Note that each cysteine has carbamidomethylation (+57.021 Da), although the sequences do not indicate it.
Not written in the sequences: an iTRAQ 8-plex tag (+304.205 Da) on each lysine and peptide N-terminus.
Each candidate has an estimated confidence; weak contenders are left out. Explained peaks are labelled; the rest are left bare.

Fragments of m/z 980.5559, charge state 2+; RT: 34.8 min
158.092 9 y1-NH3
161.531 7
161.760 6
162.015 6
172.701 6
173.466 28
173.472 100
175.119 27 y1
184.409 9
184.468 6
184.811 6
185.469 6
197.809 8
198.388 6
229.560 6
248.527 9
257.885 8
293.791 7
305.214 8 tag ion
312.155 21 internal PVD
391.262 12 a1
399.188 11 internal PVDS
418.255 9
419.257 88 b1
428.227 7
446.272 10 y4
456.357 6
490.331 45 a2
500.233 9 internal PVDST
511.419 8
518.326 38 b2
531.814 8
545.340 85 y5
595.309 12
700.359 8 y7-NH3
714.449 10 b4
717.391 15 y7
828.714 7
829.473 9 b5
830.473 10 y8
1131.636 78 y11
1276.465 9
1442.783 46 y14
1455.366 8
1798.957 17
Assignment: NVPVDSTILGDVALSR (confident)
Calculated monoisotopic mass: 1959.0944 Da
Backbone bonds with an ion: 9 of 15
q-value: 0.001
Stretches of unproven order: P3-V4, S6-I8, G10-D11, A13-S15

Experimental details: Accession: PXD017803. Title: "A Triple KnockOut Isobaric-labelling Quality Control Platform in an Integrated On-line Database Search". The sample was obtained from Saccharomyces cerevisiae. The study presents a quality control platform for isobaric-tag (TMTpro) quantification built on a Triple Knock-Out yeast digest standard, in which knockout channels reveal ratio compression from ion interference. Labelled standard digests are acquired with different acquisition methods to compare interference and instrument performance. Enzyme used for proteolysis: trypsin. Fragmented using HCD.